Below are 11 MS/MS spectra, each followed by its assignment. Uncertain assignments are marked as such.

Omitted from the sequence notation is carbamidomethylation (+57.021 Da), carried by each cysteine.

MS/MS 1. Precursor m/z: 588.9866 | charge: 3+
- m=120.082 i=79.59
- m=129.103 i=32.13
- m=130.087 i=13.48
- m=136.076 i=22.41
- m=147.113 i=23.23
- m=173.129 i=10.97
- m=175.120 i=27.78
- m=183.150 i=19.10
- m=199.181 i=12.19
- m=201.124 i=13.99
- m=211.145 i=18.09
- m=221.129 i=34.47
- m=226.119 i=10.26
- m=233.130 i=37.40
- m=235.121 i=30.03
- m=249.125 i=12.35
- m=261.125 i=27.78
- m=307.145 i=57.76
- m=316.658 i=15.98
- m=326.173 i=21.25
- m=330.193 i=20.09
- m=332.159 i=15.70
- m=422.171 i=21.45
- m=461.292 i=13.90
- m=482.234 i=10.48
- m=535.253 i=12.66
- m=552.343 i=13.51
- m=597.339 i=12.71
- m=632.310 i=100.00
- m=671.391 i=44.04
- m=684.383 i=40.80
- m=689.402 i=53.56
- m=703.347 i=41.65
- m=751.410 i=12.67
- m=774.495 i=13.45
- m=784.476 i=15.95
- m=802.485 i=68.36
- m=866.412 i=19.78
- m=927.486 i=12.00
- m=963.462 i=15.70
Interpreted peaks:
147.113  y1 +K
307.145  y2 +C
422.171  y3 +D
535.253  y4 +L
632.310  y5 +P
316.658  y5++
703.347  y6 +A
866.412  y7 +Y
963.462  y8 +P
482.234  y8++
235.121  b2 +HP
461.292  b4 +LI
689.402  b6 +LD
802.485  b7 +L
129.103  y1-H2O
130.087  y1-NH3
330.193  b3-H2O
671.391  b6-H2O
784.476  b7-H2O
774.495  a7
183.150  int PL-CO
211.145  int PL
233.130  int PY-CO
261.125  int PY
326.173  int DLP
332.159  int PYA
552.343  int PLILD
136.076  imm. Y
ID: HPLILDLPYAPLDCK
Match confidence: almost certain, 99%
Modified residues: only the fixed ones; Mass error: +5.6 ppm

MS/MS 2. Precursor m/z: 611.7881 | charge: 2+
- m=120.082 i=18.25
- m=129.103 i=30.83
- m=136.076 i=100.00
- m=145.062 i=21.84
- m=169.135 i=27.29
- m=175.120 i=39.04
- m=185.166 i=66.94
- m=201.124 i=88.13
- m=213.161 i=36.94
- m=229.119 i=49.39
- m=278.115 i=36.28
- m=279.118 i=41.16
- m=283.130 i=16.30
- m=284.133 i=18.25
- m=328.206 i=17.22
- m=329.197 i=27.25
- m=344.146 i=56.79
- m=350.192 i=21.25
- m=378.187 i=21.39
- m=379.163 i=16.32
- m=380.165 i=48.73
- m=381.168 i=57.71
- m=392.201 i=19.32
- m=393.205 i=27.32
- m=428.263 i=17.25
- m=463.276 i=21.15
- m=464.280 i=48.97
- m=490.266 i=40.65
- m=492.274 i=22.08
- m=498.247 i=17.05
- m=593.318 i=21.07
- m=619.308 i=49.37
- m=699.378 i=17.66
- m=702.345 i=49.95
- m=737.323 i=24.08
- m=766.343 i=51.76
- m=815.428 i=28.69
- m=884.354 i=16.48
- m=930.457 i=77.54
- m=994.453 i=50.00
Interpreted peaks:
175.120  y1 +R
490.266  y4 +SVE
619.308  y5 +E
766.343  y6 +M[Oxidation]
994.453  y8 +DI
229.119  b2 +VE
344.146  b3 +D
702.345  y6-CH4SO
815.428  y7-CH4SO
930.457  y8-CH4SO
201.124  a2
ID: VEDIM[Oxidation]ESVER
Match confidence: almost certain, 99%
Modified residues: oxidation on M5; Mass error: +5.7 ppm

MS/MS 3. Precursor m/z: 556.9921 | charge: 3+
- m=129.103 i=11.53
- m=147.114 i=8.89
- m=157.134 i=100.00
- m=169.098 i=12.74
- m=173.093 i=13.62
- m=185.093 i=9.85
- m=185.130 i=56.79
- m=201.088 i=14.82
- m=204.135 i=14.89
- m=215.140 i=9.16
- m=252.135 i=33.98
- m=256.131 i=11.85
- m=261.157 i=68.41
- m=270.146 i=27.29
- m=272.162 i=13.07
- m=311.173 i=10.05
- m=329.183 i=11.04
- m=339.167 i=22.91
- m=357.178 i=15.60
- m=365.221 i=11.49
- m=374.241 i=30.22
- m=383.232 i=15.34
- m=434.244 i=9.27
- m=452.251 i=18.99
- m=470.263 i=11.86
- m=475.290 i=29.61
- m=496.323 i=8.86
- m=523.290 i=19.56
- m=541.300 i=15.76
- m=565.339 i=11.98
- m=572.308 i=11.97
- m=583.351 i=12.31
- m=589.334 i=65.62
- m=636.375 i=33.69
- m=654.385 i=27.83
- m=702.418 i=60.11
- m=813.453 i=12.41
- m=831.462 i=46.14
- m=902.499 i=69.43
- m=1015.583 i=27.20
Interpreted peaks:
147.114  y1 +K
204.135  y2 +G
261.157  y3 +G
374.241  y4 +I
475.290  y5 +T
589.334  y6 +N
702.418  y7 +L
831.462  y8 +E
902.499  y9 +A
1015.583  y10 +L
185.130  b2 +AL
272.162  b3 +S
541.300  b6 +PAT
654.385  b7 +L
129.103  y1-H2O
572.308  y6-NH3
813.453  y8-H2O
523.290  b6-H2O
636.375  b7-H2O
157.134  a2
169.098  int PA
173.093  int AT
185.093  int SP
201.088  int AE
215.140  int TL
252.135  int PAT-H2O
256.131  int SPA
270.146  int PAT
311.173  int LNT-H2O
329.183  int LNT
339.167  int ELN-H2O
357.178  int ELN
383.232  int PATL
ID: ALSPATLLAELNTIGGK
Match confidence: almost certain, 99%
Modified residues: none; Mass error: +5.2 ppm

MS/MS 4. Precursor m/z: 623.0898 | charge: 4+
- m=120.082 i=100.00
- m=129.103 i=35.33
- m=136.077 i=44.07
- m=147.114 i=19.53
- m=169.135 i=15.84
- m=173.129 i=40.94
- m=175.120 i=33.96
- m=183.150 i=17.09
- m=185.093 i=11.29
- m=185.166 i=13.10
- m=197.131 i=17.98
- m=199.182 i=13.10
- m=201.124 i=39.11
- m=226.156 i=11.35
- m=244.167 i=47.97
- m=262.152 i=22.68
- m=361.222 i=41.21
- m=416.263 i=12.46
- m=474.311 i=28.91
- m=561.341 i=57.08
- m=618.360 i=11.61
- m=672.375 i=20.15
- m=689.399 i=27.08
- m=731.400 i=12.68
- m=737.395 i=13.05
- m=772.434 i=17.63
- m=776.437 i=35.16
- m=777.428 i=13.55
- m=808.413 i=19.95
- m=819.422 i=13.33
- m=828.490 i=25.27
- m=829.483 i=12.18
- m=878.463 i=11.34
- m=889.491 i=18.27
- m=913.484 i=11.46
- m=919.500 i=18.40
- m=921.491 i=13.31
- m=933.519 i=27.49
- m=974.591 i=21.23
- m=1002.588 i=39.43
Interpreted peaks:
175.120  y1 +R
262.152  y2 +S
361.222  y3 +V
474.311  y4 +L
561.341  y5 +S
689.399  y6 +Q
919.500  y8 +TE
672.375  y6-NH3
120.082  imm. F
ID: GTSSILSEVFLHSLVTEQSLVSR
Match confidence: highly likely, 90%
Modified residues: none; Mass error: +5.1 ppm

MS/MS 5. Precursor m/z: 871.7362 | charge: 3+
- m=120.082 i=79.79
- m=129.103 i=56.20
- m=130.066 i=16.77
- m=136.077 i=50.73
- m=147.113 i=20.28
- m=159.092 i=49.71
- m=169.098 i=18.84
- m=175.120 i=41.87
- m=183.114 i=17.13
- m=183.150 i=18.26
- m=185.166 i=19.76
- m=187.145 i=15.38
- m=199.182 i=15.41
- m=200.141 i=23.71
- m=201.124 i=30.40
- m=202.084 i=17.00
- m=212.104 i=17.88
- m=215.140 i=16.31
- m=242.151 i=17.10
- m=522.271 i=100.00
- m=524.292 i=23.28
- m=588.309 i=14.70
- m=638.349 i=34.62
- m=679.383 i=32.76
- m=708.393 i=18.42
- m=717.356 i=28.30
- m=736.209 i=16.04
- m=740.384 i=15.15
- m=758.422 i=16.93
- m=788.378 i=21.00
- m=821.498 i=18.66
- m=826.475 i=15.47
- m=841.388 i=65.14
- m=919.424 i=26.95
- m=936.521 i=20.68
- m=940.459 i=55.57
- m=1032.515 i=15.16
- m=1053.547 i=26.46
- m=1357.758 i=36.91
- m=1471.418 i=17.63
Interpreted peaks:
175.120  y1 +R
717.356  y5
788.378  y6 +A
919.424  y7 +M
1032.515  y8 +L
199.182  a2
136.077  imm. Y
159.092  imm. W
ID: LIGWGTSSEGEDYWLMANQWNR
Match confidence: about even, 60%
Next best: something else - about even, 40%

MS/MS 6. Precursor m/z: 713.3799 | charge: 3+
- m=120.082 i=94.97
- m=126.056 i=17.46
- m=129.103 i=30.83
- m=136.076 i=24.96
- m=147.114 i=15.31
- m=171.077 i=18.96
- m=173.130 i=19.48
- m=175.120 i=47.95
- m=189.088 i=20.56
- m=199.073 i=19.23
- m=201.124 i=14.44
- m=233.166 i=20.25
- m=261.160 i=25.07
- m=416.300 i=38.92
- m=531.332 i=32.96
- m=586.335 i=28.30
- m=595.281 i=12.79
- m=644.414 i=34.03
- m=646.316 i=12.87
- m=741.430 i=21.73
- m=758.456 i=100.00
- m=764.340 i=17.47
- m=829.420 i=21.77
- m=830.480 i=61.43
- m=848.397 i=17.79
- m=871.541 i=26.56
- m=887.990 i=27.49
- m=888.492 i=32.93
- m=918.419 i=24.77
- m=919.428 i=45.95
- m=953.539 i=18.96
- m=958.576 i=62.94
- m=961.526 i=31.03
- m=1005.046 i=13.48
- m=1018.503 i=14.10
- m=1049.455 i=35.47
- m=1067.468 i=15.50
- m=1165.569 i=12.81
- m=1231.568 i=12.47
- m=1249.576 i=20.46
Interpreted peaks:
175.120  y1 +R
416.300  y3 +LK
531.332  y4 +D
644.414  y5 +L
758.456  y6 +N
871.541  y7 +I
958.576  y8 +S
830.480  y14++
887.990  y15++ +D
961.526  y16++ +F
1005.046  y17++ +S
1067.468  b9
741.430  y6-NH3
199.073  b2-H2O
764.340  b6-H2O
918.419  b8-H2O
1049.455  b9-H2O
1249.576  b11-H2O
189.088  a2
173.130  int IS-CO
201.124  int IS
120.082  imm. F
888.492  y15++ M+1
ID: ESFDFRPGMISINLDLKR
Match confidence: almost certain, 99%
Modified residues: none; Mass error: +8.8 ppm

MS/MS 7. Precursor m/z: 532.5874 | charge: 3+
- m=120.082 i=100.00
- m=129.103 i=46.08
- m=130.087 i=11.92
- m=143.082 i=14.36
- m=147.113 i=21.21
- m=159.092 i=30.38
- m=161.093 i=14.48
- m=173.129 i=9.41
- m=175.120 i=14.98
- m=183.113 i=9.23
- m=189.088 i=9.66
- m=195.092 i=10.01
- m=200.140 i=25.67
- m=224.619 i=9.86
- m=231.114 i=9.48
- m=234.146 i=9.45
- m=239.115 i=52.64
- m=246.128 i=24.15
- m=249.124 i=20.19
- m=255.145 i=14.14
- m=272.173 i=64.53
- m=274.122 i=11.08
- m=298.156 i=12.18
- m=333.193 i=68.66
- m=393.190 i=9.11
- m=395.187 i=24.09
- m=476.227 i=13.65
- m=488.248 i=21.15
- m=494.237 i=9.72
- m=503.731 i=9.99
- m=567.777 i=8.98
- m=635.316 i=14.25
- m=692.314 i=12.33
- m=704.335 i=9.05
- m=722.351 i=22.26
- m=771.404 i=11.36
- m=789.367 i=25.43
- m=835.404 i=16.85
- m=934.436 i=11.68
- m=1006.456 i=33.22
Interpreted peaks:
147.113  y1 +K
234.146  y2 +S
1006.456  y9
503.731  y9++
567.777  y10++ +K
704.335  y12++ +CI
189.088  b2 +ST
129.103  y1-H2O
130.087  y1-NH3
161.093  a2
ID: STCIKPCAEDSLSK
Match confidence: highly likely, 90%
Modified residues: only the fixed ones; Mass error: +4.6 ppm

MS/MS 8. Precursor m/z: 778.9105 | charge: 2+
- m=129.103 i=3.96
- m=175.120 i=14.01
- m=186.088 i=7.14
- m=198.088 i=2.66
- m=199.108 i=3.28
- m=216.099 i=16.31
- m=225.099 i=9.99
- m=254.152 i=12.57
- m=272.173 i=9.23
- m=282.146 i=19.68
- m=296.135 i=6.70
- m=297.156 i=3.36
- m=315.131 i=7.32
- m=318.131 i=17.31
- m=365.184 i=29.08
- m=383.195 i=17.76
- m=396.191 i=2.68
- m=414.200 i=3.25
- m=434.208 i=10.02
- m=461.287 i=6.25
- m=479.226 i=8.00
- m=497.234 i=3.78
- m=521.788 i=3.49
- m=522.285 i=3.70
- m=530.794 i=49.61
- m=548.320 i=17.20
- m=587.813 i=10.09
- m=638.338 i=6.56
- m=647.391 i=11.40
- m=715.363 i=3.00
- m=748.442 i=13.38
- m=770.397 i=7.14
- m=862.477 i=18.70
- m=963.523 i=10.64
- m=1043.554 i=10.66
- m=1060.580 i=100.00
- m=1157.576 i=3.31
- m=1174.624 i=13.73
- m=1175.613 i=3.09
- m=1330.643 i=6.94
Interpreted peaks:
175.120  y1 +R
461.287  y4 +GTK
548.320  y5 +S
647.391  y6 +V
748.442  y7 +T
862.477  y8 +N
963.523  y9 +T
1060.580  y10 +P
530.794  y10++
1174.624  y11 +N
587.813  y11++
638.338  y12++ +T
282.146  b3 +[Gln->pyro-Glu]-QAV
383.195  b4 +T
497.234  b5 +N
1043.554  y10-NH3
521.788  y10-H2O++
522.285  y10-NH3++
365.184  b4-H2O
479.226  b5-H2O
254.152  a3
770.397  prec-NH3++
198.088  int TN-H2O
199.108  int PT
216.099  int TN
414.200  int TNPT
ID: [Gln->pyro-Glu]-QAVTNPTNTVSGTKR
Match confidence: almost certain, 99%
Modified residues: cyclisation to pyroglutamate on the N-terminus; Mass error: +7.1 ppm

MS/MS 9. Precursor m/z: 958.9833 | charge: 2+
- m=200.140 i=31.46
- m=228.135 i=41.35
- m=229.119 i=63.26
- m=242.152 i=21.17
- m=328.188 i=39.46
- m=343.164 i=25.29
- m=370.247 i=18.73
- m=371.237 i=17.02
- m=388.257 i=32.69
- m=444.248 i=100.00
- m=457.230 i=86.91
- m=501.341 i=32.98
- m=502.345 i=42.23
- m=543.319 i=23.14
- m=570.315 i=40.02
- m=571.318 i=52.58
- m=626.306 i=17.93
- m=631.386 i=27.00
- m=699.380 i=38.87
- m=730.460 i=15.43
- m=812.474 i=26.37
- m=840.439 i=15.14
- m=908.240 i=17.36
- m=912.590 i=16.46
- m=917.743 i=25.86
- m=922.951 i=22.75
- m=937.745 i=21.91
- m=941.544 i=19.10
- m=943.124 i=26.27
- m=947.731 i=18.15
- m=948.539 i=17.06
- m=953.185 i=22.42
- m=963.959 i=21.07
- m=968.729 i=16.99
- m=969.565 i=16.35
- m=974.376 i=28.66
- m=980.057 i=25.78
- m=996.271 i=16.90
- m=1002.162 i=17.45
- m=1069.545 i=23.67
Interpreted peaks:
444.248  y4
543.319  y5 +V
1069.545  y9
228.135  b2 +NL
343.164  b3 +D
200.140  a2
ID: NLDYQTLFQNHVPAEK
Match confidence: highly likely, 90%
Modified residues: none; Mass error: +4.8 ppm

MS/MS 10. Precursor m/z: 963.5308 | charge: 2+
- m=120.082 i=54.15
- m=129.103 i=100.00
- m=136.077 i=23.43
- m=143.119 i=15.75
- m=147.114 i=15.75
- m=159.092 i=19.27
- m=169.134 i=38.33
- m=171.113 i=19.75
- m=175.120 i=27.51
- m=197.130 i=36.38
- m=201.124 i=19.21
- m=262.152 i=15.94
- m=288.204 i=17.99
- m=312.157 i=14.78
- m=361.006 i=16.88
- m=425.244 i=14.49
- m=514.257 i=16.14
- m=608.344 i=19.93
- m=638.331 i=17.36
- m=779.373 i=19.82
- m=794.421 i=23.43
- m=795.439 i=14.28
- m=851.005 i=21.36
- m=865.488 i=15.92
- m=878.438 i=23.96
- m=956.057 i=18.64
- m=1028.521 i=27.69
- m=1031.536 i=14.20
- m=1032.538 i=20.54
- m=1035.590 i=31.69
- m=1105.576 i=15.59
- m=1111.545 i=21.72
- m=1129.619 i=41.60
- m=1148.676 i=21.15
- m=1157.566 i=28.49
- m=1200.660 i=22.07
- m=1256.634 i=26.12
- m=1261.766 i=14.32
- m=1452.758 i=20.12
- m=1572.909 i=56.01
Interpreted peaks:
147.114  y1 +K
1129.619  y10
1200.660  y11 +A
171.113  b2 +AV
514.257  b5 +IDD
129.103  y1-H2O
143.119  a2
ID: AVIDDVLAPLNLEDISTK
Match confidence: highly likely, 90%
Modified residues: none; Mass error: +5.9 ppm

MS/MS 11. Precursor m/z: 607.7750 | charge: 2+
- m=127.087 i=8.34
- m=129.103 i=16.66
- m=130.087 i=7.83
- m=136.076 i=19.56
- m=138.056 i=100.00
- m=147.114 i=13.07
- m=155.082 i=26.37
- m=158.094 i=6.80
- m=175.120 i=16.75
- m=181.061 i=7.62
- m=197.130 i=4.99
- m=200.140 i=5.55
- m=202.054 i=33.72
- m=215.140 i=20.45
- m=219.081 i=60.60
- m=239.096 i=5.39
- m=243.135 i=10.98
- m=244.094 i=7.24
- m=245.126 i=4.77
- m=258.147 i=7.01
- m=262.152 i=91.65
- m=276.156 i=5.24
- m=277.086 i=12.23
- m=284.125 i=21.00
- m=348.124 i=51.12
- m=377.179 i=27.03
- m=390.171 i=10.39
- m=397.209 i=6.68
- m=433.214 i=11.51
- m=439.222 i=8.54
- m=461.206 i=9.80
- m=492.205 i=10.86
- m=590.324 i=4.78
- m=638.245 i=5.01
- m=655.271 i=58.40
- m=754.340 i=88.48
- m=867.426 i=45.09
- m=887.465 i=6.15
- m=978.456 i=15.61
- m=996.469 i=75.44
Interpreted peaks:
175.120  y1 +R
262.152  y2 +S
377.179  y3 +D
492.205  y4 +D
655.271  y5 +Y
754.340  y6 +V
867.426  y7 +I
996.469  y8 +E
219.081  b2 +AM[Oxidation]
348.124  b3 +E
461.206  b4 +I
158.094  y1-NH3
245.126  y2-NH3
638.245  y5-NH3
978.456  y8-H2O
155.082  b2-CH4SO
284.125  b3-CH4SO
397.209  b4-CH4SO
433.214  a4
215.140  int EI-CO
243.135  int EI
277.086  int M[Oxidation]E
390.171  int M[Oxidation]EI
136.076  imm. Y
ID: AM[Oxidation]EIVYDDSR
Match confidence: almost certain, 99%
Modified residues: oxidation on M2; Mass error: +5.7 ppm

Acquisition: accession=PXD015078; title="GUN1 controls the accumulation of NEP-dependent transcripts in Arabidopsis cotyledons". Sample source (organism): Arabidopsis thaliana. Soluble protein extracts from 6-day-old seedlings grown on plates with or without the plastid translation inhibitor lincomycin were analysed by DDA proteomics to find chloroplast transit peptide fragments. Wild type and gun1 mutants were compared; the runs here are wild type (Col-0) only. Digested with trypsin. Acquired on Q Exactive.